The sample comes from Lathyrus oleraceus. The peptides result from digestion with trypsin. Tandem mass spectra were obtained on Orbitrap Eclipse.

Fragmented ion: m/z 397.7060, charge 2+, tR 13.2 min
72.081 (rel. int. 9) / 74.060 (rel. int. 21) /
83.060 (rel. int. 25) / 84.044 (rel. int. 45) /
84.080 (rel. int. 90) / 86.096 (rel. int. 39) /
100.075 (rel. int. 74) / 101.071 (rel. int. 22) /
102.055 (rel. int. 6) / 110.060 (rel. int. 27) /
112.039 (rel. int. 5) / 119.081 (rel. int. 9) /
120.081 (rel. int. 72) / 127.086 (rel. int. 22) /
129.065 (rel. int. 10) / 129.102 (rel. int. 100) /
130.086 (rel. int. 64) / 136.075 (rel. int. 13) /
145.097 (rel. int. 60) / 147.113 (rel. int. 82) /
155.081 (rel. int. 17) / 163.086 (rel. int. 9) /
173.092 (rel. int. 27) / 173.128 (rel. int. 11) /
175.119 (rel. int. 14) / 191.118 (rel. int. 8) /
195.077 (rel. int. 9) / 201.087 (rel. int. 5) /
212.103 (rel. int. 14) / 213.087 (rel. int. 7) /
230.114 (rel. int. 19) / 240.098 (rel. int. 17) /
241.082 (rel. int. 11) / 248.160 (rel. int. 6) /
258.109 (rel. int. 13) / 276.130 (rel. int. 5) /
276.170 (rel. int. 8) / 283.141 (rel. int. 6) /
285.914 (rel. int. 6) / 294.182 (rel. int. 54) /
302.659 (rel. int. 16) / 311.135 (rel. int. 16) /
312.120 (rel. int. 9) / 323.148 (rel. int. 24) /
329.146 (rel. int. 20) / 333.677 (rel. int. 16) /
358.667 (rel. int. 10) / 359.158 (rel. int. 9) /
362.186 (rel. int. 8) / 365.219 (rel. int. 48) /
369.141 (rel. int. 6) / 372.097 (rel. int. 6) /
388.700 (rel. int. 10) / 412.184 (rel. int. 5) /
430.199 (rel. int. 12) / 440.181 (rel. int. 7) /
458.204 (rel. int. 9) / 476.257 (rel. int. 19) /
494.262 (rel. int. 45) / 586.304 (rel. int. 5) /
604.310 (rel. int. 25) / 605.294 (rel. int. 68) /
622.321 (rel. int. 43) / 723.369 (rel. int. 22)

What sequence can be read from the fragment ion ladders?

Neutral mass 793.397 Da (precursor m/z 397.7060, 2+).

Reading from the C-terminal end, the y series starts at water plus a proton (19.018):
y1 147.113: +128.095 = K
y2 294.182: +147.069 = F
y3 365.219: +71.037 = A
y4 494.262: +129.043 = E
y5 622.321: +128.059 = Q
y6 723.369: +101.048 = T
Between the last y ion and the whole peptide (MH+): 71.04 = A

Calculated mass 793.397 Da; matched peptide ATQEAFK.

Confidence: very high
Fragment annotation: T immonium = 74.06; E-H2O immonium = 84.04; K-NH3 immonium = 84.08; Q immonium = 101.07; E immonium = 102.06; F immonium = 120.08; y1-H2O+ = 129.10; y1-NH3+ = 130.09; a2+ = 145.10; y1+ = 147.11; b2-H2O+ = 155.08; b2+ = 173.09; internal EA = 201.09; internal TQ-H2O = 212.10; internal TQ = 230.11; internal QE-H2O = 240.10; internal QE = 258.11; y2-H2O+ = 276.17; b3-H2O+ = 283.14; y2+ = 294.18; y5-H2O++ = 302.66; internal QEA-H2O = 311.14; internal QEA = 329.15; internal TQE = 359.16; y6++ = 362.19; y3+ = 365.22; prec-H2O++ = 388.70; b4-H2O+ = 412.18; y4+ = 494.26; y5-H2O+ = 604.31; y5-NH3+ = 605.29; y5+ = 622.32; y6+ = 723.37